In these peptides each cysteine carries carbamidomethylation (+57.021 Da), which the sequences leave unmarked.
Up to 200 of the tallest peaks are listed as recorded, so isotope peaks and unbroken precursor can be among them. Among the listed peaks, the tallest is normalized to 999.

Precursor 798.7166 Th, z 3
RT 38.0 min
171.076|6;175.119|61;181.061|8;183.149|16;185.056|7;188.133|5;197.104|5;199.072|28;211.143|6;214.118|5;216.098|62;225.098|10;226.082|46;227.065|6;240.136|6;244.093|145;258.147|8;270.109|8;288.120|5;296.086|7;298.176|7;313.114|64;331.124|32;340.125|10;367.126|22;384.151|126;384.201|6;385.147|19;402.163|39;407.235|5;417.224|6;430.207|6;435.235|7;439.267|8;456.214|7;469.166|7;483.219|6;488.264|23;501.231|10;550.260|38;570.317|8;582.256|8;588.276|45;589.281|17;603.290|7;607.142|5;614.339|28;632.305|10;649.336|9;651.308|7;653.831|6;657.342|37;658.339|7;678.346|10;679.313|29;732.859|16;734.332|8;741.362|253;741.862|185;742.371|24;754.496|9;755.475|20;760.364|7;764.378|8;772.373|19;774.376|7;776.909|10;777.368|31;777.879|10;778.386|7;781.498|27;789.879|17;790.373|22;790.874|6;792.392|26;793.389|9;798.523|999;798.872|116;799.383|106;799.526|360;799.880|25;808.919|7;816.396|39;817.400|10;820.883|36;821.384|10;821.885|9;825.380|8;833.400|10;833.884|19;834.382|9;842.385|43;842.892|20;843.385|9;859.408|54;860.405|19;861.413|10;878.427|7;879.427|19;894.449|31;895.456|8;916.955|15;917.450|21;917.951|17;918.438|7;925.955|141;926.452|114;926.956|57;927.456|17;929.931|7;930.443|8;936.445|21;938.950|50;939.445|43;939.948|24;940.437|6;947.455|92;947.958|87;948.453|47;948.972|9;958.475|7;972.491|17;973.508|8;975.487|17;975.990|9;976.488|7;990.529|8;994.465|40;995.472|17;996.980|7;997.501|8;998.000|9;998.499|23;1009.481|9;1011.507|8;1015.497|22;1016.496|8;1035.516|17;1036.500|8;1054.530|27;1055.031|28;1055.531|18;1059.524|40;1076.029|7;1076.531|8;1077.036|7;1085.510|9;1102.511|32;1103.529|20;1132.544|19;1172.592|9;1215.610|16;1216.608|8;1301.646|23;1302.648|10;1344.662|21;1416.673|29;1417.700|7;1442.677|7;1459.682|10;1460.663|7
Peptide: NESAVPISHDELSGVSDSSHK(+43.01)R
Match probability: 0.85
Modifications: carbamylation on K21
Molecular formula: C97H156N32O39
Calculated mass: 2393.1207 Da
Precursor error: +3.0 ppm
Intensity explained: 30%
Organism: Dreissena polymorpha
Neutral mass: 2393.128 Da
Stretches of unproven order: N1-E2, P6-I7, S8-H9, S19-K21
Fragment assignments: b2 (244.093) | b4-18 (384.151) | y17(2+) (947.455) | y17(2+) M+1 (947.958) | b3-18 (313.114) | a2 (216.098) | y1 (175.119) | y7 (859.408) | y17-17(2+) (938.950) | y17(2+) M+2 (948.453) | b2-18 (226.082) | y15(2+) (842.385) | y17-17(2+) M+1 (939.445) | b4 (402.163) | int PISHD (550.260) | y5 (657.342) | y10 (1102.511) | b3 (331.124) | y17-17(2+) M+2 (939.948) | y9 (1015.497) | y14-17(2+) (790.373) | b9-18 (917.450) | y12 (1344.662) | y15(2+) M+1 (842.892) | y6 (772.373) | y7 M+1 (860.405) | y15-17(2+) (833.884) | y14-18(2+) (789.879) | int PI-28 (183.149) | y11 (1215.610) | int SHD (340.125) | b5 (501.231) | y13 (1459.682) | int SH (225.098) | y7 M+2 (861.413) | y10-17 (1085.510) | y15-17(2+) M+1 (834.382) | y20(2+) M+1 (1076.531) | y4 (570.317) | y9 M+1 (1016.496) | y11 M+1 (1216.608) | int SAV (258.147) | y9-18 (997.501) | int ESA-18 (270.109) | y8 (958.475) | y13-17 (1442.677) | y20(2+) M+2 (1077.036) | int SHDE (469.166) | int PISH (435.235) | y5 M+1 (658.339) | y20(2+) (1076.029) | int PIS (298.176) | y18(2+) (996.980) | b9-17 (918.438) | y14-17(2+) M+1 (790.874) | y7(2+) (430.207) | b2-17 (227.065) | b5-18 (483.219) | int SAV-18 (240.136) | int PI (211.143) | int SH-28 (197.104) | int ESA (288.120)

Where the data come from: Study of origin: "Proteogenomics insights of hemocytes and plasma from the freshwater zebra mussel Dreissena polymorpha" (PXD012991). Sample organism: Dreissena polymorpha. Proteins were proteolysed with trypsin. Spectra from Q Exactive.